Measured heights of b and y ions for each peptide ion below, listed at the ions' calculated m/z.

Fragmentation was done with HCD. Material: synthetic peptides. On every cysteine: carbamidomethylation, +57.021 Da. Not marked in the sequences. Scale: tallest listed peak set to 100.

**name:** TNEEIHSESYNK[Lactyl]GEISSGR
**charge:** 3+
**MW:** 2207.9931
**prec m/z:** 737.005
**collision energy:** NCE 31
#mz | RA (%) | assignment
136.073 | 71 | imm. Y
175.119 | 100 | y1
216.098 | 53 | b2
232.140 | 3 | y2
319.172 | 8 | y3
353.180 | 7 | y7^2+
406.204 | 73 | y4
453.238 | 17 | y8^2+
474.183 | 3 | b4
510.259 | 53 | y9^2+
514.220 | 10 | b9^2+
519.289 | 52 | y5
587.267 | 35 | b5
595.752 | 2 | b10^2+
635.307 | 2 | y11^2+
648.331 | 39 | y6
705.353 | 90 | y7
752.831 | 2 | b12^2+
811.358 | 5 | b7
902.405 | 28 | b15^2+
905.469 | 19 | y8
940.401 | 13 | b8
989.437 | 45 | b17^2+
1019.512 | 14 | y9
1027.433 | 34 | b9
1190.496 | 14 | b10
$$$$

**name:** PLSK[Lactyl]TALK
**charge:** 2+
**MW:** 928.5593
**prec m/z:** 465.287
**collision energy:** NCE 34
#mz | RA (%) | assignment
147.113 | 51 | y1
211.144 | 29 | b2
260.197 | 20 | y2
298.176 | 6 | b3
331.234 | 16 | y3
432.282 | 24 | y4
632.398 | 8 | y5
670.377 | 4 | b6
719.430 | 100 | y6
832.514 | 60 | y7
$$$$

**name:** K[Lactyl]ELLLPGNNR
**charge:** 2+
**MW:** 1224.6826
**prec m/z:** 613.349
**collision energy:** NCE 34
#mz | RA (%) | assignment
175.119 | 7 | y1
279.143 | 1 | y5^2+
289.162 | 2 | y2
330.166 | 34 | b2
335.685 | 1 | y6^2+
403.205 | 1 | y3
443.250 | 47 | b3
460.226 | 4 | y4
513.291 | 1 | y9^2+
556.334 | 10 | b4
557.279 | 100 | y5
669.418 | 1 | b5
670.363 | 37 | y6
783.447 | 33 | y7
896.531 | 46 | y8
1025.574 | 11 | y9
$$$$

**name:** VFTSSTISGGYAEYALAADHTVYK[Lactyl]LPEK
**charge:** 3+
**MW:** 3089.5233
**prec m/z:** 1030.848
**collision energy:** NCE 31
#mz | RA (%) | assignment
147.113 | 7 | y1
187.108 | 1 | y3^2+
247.144 | 49 | b2
276.155 | 8 | y2
348.192 | 22 | b3
373.208 | 100 | y3
425.239 | 1 | y6^2+
435.224 | 5 | b4
486.292 | 18 | y4
522.256 | 7 | b5
593.827 | 1 | y9^2+
623.304 | 6 | b6
651.340 | 2 | y10^2+
686.408 | 6 | y5
722.378 | 3 | y12^2+
736.388 | 3 | b7
778.920 | 3 | y13^2+
814.438 | 3 | y14^2+
823.420 | 3 | b8
849.472 | 9 | y6
880.441 | 3 | b9
895.970 | 8 | y15^2+
937.463 | 2 | b10
948.540 | 4 | y7
960.491 | 6 | y16^2+
996.010 | 11 | y17^2+
1049.588 | 4 | y8
1077.541 | 7 | y18^2+
1106.052 | 9 | y19^2+
1121.537 | 4 | b22^2+
1134.563 | 42 | y20^2+
1171.563 | 1 | b12
1178.079 | 67 | y21^2+
1186.647 | 7 | y9
1234.621 | 15 | y22^2+
1285.145 | 13 | y23^2+
1301.674 | 8 | y10
1303.126 | 1 | b24^2+
1328.661 | 9 | y24^2+
1372.177 | 10 | y25^2+
1372.711 | 29 | y11
1422.701 | 4 | y26^2+
1443.748 | 10 | y12
1556.832 | 6 | y13
1627.869 | 4 | y14
1919.975 | 1 | y16
1991.012 | 1 | y17
$$$$